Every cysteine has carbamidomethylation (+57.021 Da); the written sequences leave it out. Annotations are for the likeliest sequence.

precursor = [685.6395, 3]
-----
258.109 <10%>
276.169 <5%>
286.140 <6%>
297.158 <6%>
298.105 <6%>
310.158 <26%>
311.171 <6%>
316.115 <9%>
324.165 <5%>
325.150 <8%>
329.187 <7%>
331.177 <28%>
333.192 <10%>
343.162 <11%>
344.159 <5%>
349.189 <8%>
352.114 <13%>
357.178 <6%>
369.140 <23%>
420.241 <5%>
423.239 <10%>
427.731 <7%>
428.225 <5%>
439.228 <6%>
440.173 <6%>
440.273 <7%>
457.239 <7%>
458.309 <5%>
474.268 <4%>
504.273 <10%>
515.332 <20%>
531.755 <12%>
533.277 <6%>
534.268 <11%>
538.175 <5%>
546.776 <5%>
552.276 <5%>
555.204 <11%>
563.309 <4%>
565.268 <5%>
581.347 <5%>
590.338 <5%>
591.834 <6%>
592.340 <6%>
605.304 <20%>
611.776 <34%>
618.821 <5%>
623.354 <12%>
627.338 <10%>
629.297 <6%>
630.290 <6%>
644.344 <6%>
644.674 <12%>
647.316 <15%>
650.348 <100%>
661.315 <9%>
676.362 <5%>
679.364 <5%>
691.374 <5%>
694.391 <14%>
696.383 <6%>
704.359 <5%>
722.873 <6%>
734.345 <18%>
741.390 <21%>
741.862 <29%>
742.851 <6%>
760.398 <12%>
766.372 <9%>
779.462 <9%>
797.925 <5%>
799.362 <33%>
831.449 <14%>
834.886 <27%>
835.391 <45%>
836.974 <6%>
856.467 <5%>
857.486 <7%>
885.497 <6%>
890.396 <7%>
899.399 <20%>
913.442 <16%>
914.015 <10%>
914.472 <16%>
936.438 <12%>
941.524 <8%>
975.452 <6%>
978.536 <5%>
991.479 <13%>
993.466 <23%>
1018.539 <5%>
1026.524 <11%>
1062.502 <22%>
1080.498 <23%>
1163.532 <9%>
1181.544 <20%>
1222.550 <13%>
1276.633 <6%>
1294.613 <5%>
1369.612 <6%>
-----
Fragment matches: b2 at 258.109; y2 at 276.169; internal EAD-H2O at 298.105; internal EAD at 316.115; b3-H2O at 369.140; y3 at 423.239; b4-H2O at 440.173; y9 2+ at 531.755; b5-H2O at 555.204; y10 2+ at 611.776; y5 at 623.354; y6 at 694.391; y12 2+ at 741.862; y13 2+ at 799.362; y7 at 831.449; y14 2+ at 834.886; y14 2+ 13C at 835.391; y15-H2O 2+ at 890.396; y15 2+ at 899.399; y8 at 991.479; y9 at 1062.502; y10 at 1222.550; y11 at 1369.612
Candidate peptides: {"EQEADLFCACHASIFTR": "very high"}
Mods: only the fixed ones
Formula: C87H131N25O29S2
Monoisotopic mass: 2053.8986 Da
Explained intensity: 33%
Neutral mass: 2053.897 Da
Likely interfering peptide: ADVAAHITGTVWK, charge 2, m/z 684.87; its peaks: b3 at 286.140; y2 at 333.192; b4 at 357.178; y6 at 691.374; y8 at 941.524

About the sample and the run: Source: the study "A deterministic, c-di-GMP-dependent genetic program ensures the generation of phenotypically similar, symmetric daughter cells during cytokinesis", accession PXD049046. The biological source of the sample is Myxococcus xanthus. Sample conditions: material: cells; treatment: biotin 100 µM and cephalexin 35 µg/ml; time: 4 h; medium: 1% CTT liquid medium; extract: streptavidin enrichment of biotinylated proteins, on-bead tryptic digest. The peptides come from proteins digested with trypsin. Which instrument and fragmentation? Orbitrap Exploris 480 and HCD.